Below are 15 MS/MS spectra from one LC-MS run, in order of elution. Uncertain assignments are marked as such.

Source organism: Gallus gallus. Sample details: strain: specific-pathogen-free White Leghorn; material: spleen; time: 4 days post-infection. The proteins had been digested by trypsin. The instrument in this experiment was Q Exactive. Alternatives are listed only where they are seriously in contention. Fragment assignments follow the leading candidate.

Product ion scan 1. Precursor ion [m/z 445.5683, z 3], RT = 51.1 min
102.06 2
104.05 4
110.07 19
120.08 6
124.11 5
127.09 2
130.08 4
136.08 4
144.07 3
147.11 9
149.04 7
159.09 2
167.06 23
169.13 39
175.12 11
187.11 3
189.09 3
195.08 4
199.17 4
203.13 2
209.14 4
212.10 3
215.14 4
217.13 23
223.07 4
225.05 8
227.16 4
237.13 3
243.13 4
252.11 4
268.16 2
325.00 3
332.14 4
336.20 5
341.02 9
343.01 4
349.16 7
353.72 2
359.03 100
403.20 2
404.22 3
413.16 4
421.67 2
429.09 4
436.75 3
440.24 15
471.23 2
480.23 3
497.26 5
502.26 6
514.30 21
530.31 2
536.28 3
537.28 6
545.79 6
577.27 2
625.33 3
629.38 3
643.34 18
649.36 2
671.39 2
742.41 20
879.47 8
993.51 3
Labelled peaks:
mz,ion
102.06,imm E
104.05,imm M
110.07,imm H
175.12,y1
217.13,a2
349.16,int. PNH
440.24,y7^2+
497.26,y8^2+
514.30,y4
537.28,y9-NH3^2+
545.79,y9^2+
577.27,int. PNHVE
625.33,y5-H2O
643.34,y5
742.41,y6
879.47,y7
993.51,y8
Top candidate: IMPNHVEPLER, firm
Elemental formula: C58H95N17O17S
Matched intensity: 35%
Backbone bonds with an ion: 7 of 10
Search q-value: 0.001
Species: Gallus gallus

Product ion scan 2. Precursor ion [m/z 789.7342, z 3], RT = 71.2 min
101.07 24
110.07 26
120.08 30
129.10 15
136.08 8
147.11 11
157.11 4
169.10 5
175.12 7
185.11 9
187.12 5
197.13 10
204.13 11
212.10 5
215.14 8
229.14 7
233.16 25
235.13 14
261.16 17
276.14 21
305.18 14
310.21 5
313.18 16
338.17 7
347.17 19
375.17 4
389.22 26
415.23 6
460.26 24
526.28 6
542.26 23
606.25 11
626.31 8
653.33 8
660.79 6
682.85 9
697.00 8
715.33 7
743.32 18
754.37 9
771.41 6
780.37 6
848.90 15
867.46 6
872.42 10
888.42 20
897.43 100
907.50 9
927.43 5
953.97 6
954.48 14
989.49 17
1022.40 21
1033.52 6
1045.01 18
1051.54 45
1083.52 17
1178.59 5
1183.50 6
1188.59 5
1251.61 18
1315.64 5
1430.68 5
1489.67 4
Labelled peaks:
mz,ion
101.07,imm Q
110.07,imm H
120.08,imm F
136.08,imm Y
147.11,y1
197.13,int. LT-H2O
204.13,y2
215.14,int. LT
233.16,a2
261.16,b2
305.18,y3
347.17,int. FQA
389.22,b3
415.23,y4-H2O
460.26,b4
526.28,y10^2+
653.33,y6
743.32,int. PHENQH
754.37,y7
780.37,y14^2+
848.90,y15^2+
867.46,y8
888.42,y16-H2O^2+
897.43,y16^2+
953.97,y17^2+
954.48,y9
989.49,y18^2+
1033.52,b9-NH3
1045.01,y19-NH3^2+
1051.54,y10
1178.59,b10
1188.59,y11
1315.64,b11
1430.68,y13
Top candidate: IFQALPHENQHPSLTGYQTGK selected as M+1, firm
Elemental formula: C106H160N30O32
Matched intensity: 66%
Backbone bonds with an ion: 16 of 20
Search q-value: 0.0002
Species: Gallus gallus

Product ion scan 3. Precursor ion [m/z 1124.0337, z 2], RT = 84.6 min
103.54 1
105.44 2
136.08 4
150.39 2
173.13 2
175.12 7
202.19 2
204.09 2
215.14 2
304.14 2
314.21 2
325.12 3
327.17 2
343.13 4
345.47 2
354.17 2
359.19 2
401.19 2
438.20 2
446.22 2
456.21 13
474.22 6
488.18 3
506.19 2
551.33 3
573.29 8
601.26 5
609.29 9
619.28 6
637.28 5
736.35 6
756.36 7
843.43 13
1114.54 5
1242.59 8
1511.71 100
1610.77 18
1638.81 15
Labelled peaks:
mz,ion
136.08,imm Y
175.12,y1
215.14,int. TI
314.21,int. TIV
359.19,int. GSTI
506.19,b5-H2O
551.33,y4
609.29,a6
619.28,b6-H2O
637.28,b6
736.35,b7
756.36,y13^2+
843.43,y6
1114.54,y9
1242.59,y10
1511.71,y13
1610.77,y14
Top candidate: YN[+0.9840]GSTIVPGDQGVDYETFKR, good
Elemental formula: C99H147N25O35
Matched intensity: 72%
Backbone bonds with an ion: 7 of 19
Species: Gallus gallus

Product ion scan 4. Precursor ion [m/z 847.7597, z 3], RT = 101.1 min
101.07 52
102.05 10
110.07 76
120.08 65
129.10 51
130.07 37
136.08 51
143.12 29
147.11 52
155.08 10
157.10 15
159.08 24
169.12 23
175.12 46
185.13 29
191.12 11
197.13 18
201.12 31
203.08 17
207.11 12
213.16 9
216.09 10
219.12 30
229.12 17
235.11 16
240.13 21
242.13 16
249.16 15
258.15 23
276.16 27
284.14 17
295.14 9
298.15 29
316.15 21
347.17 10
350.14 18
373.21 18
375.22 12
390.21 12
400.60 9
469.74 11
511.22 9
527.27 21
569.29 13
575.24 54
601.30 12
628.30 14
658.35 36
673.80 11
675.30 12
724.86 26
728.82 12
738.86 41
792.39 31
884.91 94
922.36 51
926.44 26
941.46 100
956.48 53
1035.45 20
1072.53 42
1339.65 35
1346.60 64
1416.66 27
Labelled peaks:
mz,ion
110.07,imm H
129.10,y1-H2O
136.08,imm Y
147.11,y1
258.15,y2-H2O
276.16,y2
375.22,y3
469.74,b10-H2O^2+
628.30,b6
658.35,y5
738.86,b16^2+
792.39,y14^2+
884.91,b18^2+
941.46,b19^2+
956.48,b10
1339.65,b15
Top candidate: RGPTDTLGSAPAASGHYELPWVEK selected as M+2, good
Elemental formula: C113H171N31O36
Matched intensity: 39%
Backbone bonds with an ion: 9 of 23
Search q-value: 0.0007
Species: Gallus gallus

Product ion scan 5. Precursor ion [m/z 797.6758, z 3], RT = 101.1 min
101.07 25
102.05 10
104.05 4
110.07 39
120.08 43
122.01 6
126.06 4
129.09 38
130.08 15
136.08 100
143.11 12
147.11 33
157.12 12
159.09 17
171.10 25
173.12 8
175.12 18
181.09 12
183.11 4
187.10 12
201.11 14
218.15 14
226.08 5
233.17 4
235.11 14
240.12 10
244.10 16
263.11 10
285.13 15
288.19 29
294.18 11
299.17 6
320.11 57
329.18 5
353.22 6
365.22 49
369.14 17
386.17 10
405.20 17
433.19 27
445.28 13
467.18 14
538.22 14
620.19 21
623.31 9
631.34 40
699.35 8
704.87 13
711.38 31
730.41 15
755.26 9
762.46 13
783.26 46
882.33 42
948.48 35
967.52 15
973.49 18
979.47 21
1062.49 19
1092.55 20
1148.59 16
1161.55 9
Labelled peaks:
mz,ion
101.07,imm Q
110.07,imm H
120.08,imm F
136.08,imm Y
285.13,b2
299.17,int. GIQ
445.28,y4
620.19,b5
631.34,y6
730.41,y7
755.26,a6
783.26,b6
882.33,b7
973.49,y9
Top candidate: HFDC[+45.9877]AYVYQN[+0.9840]ENEVGEGIQK selected as M+1, tentative / HFDC[+45.9877]AYVYQ[+0.9840]NENEVGEGIQK selected as M+1, speculative / HFDC[+45.9877]AYVYQNENEVGEGIQK selected as M+2, speculative
Deamidation and a 13C precursor both add about 1 Da.
Species: Gallus gallus

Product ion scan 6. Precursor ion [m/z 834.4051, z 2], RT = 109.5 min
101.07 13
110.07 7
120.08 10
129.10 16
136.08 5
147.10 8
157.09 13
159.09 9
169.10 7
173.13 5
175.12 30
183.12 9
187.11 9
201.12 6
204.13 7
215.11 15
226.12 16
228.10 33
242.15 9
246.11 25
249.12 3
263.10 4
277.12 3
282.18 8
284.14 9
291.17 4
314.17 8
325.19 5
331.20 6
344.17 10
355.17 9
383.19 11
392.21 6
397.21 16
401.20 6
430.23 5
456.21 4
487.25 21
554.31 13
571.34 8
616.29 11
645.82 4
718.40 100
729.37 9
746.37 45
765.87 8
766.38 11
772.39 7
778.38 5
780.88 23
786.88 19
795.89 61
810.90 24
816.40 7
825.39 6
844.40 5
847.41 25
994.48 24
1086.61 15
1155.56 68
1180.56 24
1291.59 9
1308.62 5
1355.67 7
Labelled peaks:
mz,ion
120.08,imm F
159.09,imm W
187.11,y2-NH3
204.13,y2
246.11,b3
291.17,y3
392.21,y4
456.21,int. TPEQ
487.25,b5
746.37,y7
825.39,p-NH3^2+
847.41,y8
994.48,y9
1180.56,y10
1291.59,y11-NH3
1308.62,y11
Top candidate: SSALQWFTPEQTSGK selected as M+1, firm
Elemental formula: C74H111N19O25
Matched intensity: 25%
Backbone bonds with an ion: 9 of 14
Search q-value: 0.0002

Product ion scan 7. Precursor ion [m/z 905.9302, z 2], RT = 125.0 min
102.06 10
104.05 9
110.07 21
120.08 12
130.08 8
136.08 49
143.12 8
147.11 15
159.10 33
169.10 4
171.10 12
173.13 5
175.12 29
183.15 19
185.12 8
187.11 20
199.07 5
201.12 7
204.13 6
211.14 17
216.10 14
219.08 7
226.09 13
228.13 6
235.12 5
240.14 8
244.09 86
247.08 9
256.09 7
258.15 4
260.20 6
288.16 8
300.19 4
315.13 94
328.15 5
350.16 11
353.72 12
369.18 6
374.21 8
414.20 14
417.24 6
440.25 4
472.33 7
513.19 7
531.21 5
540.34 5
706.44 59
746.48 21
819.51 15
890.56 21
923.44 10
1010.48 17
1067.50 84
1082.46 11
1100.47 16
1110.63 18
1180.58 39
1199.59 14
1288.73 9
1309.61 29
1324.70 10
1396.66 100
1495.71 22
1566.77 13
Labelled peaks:
mz,ion
102.06,imm E
120.08,imm F
169.10,int. VS-H2O
175.12,y1
187.11,int. VS
216.10,a2
244.09,b2
258.15,int. AVS
315.13,b3
414.20,b4
417.24,y3
923.44,y7
1010.48,y8
1067.50,y9
1180.58,y10
1396.66,y12
1495.71,y13
1566.77,y14
Top candidate: NEAVSEIGSTFEELER selected as M+1, firm
Elemental formula: C76H120N20O31
Matched intensity: 50%
Backbone bonds with an ion: 9 of 15
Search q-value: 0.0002
Species: Gallus gallus

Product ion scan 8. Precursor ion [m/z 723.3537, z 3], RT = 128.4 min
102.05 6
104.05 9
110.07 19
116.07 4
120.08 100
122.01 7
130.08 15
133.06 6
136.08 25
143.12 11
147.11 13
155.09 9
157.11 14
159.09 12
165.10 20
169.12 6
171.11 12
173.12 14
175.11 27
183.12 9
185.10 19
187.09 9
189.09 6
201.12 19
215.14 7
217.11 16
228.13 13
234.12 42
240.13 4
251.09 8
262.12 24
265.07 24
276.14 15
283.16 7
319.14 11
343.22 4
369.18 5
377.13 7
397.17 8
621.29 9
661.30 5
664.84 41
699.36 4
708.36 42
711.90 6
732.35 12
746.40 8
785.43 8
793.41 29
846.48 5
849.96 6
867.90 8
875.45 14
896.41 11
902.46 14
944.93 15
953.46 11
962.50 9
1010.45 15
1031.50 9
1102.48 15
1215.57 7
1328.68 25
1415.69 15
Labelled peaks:
mz,ion
120.08,imm F
143.12,int. LG-CO
147.11,y1
171.11,int. LG
234.12,a2
262.12,b2
319.14,b3
377.13,int. GC[+45.9877]LG
664.84,y12^2+
699.36,y13-H2O^2+
708.36,y13^2+
732.35,y6
793.41,y15^2+
849.96,y16^2+
902.46,y8
1010.45,b19^2+
1031.50,y9
1328.68,y12
1415.69,y13
Top candidate: NFGC[+45.9877]LGISPSLEGLRDENAK selected as M+2, firm
Elemental formula: C91H148N26O31S2
Matched intensity: 46%
Backbone bonds with an ion: 10 of 19
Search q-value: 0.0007

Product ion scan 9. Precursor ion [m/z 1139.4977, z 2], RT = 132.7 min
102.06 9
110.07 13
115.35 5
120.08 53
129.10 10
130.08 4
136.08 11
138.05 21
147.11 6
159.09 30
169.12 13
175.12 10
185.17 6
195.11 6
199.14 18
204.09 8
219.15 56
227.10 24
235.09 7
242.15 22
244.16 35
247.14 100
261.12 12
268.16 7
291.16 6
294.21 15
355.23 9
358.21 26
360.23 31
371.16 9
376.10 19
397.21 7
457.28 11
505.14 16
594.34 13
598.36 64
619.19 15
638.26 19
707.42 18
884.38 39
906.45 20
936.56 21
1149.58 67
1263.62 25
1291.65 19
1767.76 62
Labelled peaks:
mz,ion
102.06,imm E
110.07,imm H
120.08,imm F
129.10,y1-H2O
147.11,y1
219.15,a2
227.10,int. PE
244.16,y2
247.14,b2
358.21,y3
360.23,b3
376.10,int. C[+45.9877]PE
457.28,y4
505.14,int. PEC[+45.9877]E
594.34,y5
619.19,int. PEC[+45.9877]EN
707.42,y6
884.38,y15^2+
906.45,y8-NH3
1149.58,y10
1263.62,y11
1767.76,y15
Top candidate: FVLC[+45.9877]PEC[+45.9877]ENPETDLHVNPK selected as M+2, firm
Elemental formula: C97H150N24O31S4
Matched intensity: 66%
Backbone bonds with an ion: 11 of 18
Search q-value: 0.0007
Species: Gallus gallus

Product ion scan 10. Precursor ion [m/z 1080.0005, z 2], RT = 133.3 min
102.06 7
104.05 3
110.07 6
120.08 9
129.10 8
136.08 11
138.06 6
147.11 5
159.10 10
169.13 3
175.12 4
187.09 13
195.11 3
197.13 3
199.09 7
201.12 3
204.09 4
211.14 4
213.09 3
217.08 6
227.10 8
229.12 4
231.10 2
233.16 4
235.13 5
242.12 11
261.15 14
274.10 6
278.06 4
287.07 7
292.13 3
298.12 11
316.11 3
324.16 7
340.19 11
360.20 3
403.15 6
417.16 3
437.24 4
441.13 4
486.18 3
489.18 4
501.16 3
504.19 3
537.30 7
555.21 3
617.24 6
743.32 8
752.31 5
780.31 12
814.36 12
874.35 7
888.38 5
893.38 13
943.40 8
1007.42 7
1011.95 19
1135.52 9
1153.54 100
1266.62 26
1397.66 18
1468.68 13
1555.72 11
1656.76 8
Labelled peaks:
mz,ion
102.06,imm E
104.05,imm M
129.10,y1-H2O
136.08,imm Y
147.11,y1
211.14,int. LP
213.09,int. ET-H2O
217.08,int. SE
231.10,int. ET
261.15,y2
274.10,int. SEG
278.06,int. C[+45.9877]Q
292.13,int. QY
316.11,int. EGE
340.19,int. PLE
417.16,int. EGET
441.13,int. C[+45.9877]QY
537.30,y4
617.24,int. PLEC[+45.9877]Q
743.32,b8-H2O
780.31,int. PLEC[+45.9877]QY
814.36,y6
874.35,b9-H2O
943.40,y7
1135.52,y9-H2O
1153.54,y9
1266.62,y10
1397.66,y11
1468.68,y12
1555.72,y13
1656.76,y14
Top candidate: VSEGETSAMLPLEC[+45.9877]QYLNK selected as M+1, firm
Elemental formula: C91H148N22O32S3
Matched intensity: 62%
Backbone bonds with an ion: 11 of 18
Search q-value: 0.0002
Species: Gallus gallus

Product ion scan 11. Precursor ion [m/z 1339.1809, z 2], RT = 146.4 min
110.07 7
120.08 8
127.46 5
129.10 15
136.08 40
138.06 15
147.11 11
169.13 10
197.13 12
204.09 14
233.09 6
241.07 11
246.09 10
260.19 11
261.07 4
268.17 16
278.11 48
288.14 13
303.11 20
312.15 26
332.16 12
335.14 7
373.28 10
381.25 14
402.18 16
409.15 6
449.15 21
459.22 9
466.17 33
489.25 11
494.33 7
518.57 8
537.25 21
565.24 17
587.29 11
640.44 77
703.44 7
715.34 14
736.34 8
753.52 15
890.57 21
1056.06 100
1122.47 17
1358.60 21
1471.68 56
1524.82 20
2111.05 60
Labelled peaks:
mz,ion
110.07,imm H
120.08,imm F
129.10,y1-H2O
136.08,imm Y
147.11,y1
169.13,int. VP-CO
197.13,int. VP
246.09,int. NM
268.17,int. PAV
278.11,b2
288.14,int. MGV
303.11,int. NMG
312.15,int. PVD
373.28,y3
381.25,int. LPAV
402.18,int. NMGV
409.15,b3
449.15,b4-NH3
466.17,b4
494.33,int. PAVIL
537.25,a5
565.24,b5
640.44,y6
715.34,int. PVDFQQ
753.52,y7
890.57,y8
1056.06,y18^2+
1524.82,y13
Top candidate: YNMGVPVDFQQYEDVHLPAVILK selected as M+2, good
Elemental formula: C124H187N29O35S
Matched intensity: 68%
Backbone bonds with an ion: 10 of 22
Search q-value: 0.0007
Species: Gallus gallus

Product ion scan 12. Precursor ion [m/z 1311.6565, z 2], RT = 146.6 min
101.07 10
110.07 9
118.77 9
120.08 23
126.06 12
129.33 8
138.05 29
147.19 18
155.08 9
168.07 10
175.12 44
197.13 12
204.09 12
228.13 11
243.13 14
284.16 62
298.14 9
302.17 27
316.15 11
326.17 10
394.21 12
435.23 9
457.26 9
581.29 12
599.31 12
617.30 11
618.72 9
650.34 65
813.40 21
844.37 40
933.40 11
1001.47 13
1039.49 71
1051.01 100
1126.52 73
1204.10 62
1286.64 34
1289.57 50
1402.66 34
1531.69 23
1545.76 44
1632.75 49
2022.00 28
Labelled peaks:
mz,ion
110.07,imm H
120.08,imm F
155.08,int. PG
175.12,y1
243.13,int. EL
284.16,b3-H2O
298.14,int. IN[+0.9840]S-H2O
302.17,b3
316.15,int. IN[+0.9840]S
457.26,int. LTEL
599.31,b6-H2O
617.30,b6
650.34,y6
813.40,y7
1039.49,y9
1126.52,y10
1289.57,y11
1402.66,y12
1531.69,y13
1632.75,y14
Top candidate: STLIN[+0.9840]SLFLTELYSPEYPGPSHR, good
Elemental formula: C120H180N28O38
Matched intensity: 55%
Backbone bonds with an ion: 11 of 22

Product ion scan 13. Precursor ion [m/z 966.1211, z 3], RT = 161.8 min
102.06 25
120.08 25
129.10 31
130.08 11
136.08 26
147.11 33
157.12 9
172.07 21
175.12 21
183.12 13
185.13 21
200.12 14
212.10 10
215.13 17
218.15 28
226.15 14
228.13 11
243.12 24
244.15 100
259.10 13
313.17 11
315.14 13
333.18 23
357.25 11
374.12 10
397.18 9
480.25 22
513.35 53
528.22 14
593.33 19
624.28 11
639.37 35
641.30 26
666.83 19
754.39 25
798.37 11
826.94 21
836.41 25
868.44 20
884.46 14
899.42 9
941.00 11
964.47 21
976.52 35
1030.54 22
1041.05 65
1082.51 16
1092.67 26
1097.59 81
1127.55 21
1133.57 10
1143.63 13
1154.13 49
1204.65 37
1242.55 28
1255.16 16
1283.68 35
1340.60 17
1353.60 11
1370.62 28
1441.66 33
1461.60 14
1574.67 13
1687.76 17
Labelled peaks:
mz,ion
102.06,imm E
120.08,imm F
129.10,y1-H2O
136.08,imm Y
147.11,y1
212.10,b2
218.15,y2
333.18,y3
374.12,int. DEE
397.18,b4
480.25,y4
528.22,b5
593.33,y5
624.28,b6-NH3
641.30,b6
754.39,b7
836.41,y7
868.44,b8
964.47,y8
1082.51,b10
1127.55,y9
1242.55,y10
1340.60,b12
1353.60,y11-NH3
1370.62,y11
1441.66,y12
Top candidate: NPNAMLLNVDEELAQDYQNELFDAK selected as M+2, firm
Elemental formula: C125H192N32O45S
Matched intensity: 37%
Backbone bonds with an ion: 19 of 24
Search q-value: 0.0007
Species: Gallus gallus

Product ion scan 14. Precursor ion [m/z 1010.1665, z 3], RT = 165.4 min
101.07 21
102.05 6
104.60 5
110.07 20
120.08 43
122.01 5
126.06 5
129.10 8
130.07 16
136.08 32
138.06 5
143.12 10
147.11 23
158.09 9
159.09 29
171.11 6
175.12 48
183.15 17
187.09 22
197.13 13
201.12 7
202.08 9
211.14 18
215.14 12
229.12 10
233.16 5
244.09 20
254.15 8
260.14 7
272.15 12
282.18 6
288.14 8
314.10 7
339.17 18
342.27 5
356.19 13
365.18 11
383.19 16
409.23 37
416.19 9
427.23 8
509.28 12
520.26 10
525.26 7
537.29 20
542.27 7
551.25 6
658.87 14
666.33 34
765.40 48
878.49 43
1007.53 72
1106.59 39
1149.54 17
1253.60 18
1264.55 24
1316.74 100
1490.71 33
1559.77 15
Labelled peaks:
mz,ion
101.07,imm Q
110.07,imm H
120.08,imm F
136.08,imm Y
143.12,int. GI-CO
158.09,y1-NH3
159.09,imm W
171.11,int. GI
175.12,y1
202.08,int. SN
244.09,int. NE
260.14,int. TW-CO
288.14,int. TW
383.19,b4-H2O
409.23,y3
416.19,int. TWQ
520.26,y4-NH3
537.29,y4
542.27,int. WQNI
658.87,y11^2+
666.33,y5
765.40,y6
878.49,y7
1007.53,y8
1106.59,y9
1316.74,y11
Top candidate: EGITWQNIEYFSNEPIVELVEQPHR selected as M+1, good
Elemental formula: C137H203N35O43
Matched intensity: 64%
Backbone bonds with an ion: 9 of 24
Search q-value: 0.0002
Species: Gallus gallus

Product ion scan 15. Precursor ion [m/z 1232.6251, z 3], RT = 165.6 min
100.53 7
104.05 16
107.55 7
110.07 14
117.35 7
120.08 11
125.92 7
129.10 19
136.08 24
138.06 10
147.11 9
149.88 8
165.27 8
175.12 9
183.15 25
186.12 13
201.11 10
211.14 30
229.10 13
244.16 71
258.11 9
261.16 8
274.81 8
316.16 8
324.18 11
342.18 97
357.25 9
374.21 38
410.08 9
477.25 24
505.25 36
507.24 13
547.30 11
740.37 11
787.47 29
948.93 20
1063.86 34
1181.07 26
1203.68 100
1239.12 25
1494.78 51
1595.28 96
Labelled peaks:
mz,ion
104.05,imm M
110.07,imm H
120.08,imm F
129.10,y1-H2O
136.08,imm Y
147.11,y1
183.15,int. PI-CO
186.12,int. GK
201.11,a2
211.14,int. PI
229.10,b2
316.16,int. PFA
324.18,b3-H2O
342.18,b3
357.25,y3
374.21,int. PIY
477.25,a4
505.25,b4
787.47,y7
948.93,b17^2+
1203.68,y11
1239.12,y22^2+
1595.28,y29^2+
Top candidate: MPIYPSWVGADHADDLQYVFGKPFATPLGYLPK selected as M+2, good
Elemental formula: C177H253N39O46S
Matched intensity: 68%
Backbone bonds with an ion: 9 of 32
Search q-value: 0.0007
Species: Gallus gallus